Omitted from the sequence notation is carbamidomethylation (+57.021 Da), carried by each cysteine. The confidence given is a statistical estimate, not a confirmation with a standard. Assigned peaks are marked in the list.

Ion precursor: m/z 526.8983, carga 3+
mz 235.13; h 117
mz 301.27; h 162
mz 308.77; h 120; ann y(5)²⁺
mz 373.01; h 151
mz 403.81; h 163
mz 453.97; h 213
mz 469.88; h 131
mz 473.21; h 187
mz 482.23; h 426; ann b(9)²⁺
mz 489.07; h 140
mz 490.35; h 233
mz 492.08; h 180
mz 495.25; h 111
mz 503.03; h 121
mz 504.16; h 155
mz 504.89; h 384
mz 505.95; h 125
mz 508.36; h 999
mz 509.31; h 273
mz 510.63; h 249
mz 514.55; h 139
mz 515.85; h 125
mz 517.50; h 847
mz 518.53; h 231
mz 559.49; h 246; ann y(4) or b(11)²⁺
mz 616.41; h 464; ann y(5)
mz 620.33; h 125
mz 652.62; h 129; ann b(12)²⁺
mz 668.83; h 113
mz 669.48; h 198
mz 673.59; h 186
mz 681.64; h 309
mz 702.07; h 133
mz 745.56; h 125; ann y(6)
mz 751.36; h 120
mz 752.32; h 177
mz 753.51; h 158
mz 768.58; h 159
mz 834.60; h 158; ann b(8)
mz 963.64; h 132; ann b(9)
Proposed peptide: CHTGASGYEGPWTR
Match probability: 0.90
Intensity explained: 20%
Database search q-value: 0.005
Measured neutral mass: 1577.673 Da
Order not fixed by the main ion series: C1-Y8, G10-W12, T13-R14

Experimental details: Sample details: organism: Thraustochytrium sp; strain: ATCC 26185; material: cells; treatment: NaCl 0 g/L. Digestion protease: trypsin. Fragmented by CID. MS2 resolution: low (0.5 m/z tolerance).